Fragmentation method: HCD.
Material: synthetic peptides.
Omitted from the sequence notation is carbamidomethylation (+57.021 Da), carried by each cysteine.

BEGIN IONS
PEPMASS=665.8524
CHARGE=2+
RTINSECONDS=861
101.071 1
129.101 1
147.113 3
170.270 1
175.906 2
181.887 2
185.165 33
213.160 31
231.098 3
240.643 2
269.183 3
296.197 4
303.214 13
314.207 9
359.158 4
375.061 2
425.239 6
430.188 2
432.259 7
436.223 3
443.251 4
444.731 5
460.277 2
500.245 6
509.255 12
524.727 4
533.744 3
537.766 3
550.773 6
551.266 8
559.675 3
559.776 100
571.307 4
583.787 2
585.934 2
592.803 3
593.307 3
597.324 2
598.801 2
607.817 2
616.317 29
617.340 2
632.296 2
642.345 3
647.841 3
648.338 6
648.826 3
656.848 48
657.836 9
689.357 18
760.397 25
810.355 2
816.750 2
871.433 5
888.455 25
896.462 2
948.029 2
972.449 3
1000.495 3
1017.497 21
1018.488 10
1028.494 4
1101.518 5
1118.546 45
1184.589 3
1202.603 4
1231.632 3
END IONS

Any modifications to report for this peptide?
None.

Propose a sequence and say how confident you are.
VLTEQAEQERK (prob. 0.99)

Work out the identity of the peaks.
101.071 [imm(Q)]; 129.101 [y1-18]; 147.113 [y1]; 185.165 [a2]; 213.160 [b2]; 231.098 [internal TE]; 296.197 [b3-18]; 303.214 [y2]; 314.207 [b3]; 359.158 [internal TEQ]; 425.239 [b4-18]; 432.259 [y3]; 436.223 [y7-17^2+]; 443.251 [b4]; 444.731 [y7^2+]; 500.245 [y8-18^2+]; 509.255 [y8^2+]; 550.773 [y9-18^2+]; 551.266 [y9-17^2+]; 559.776 [y9^2+]; 571.307 [b5]; 583.787 [b10-18^2+]; 592.803 [b10^2+]; 593.307 [b10^2+ M+1]; 616.317 [y10^2+]; 642.345 [b6]; 656.848 [parent-18^2+]; 689.357 [y5]; 760.397 [y6]; 871.433 [y7-17]; 888.455 [y7]; 1000.495 [a9]; 1017.497 [y8]; 1028.494 [b9]; 1101.518 [y9-17]; 1118.546 [y9]; 1184.589 [b10]; 1231.632 [y10]

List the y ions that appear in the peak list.
y1, y2, y3, y5, y6, y7, y8, y9 and y10.

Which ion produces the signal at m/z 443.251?
m/z: 443.251 | Ion: b4 | Description: the first 4 residues (VLTE), charge 1+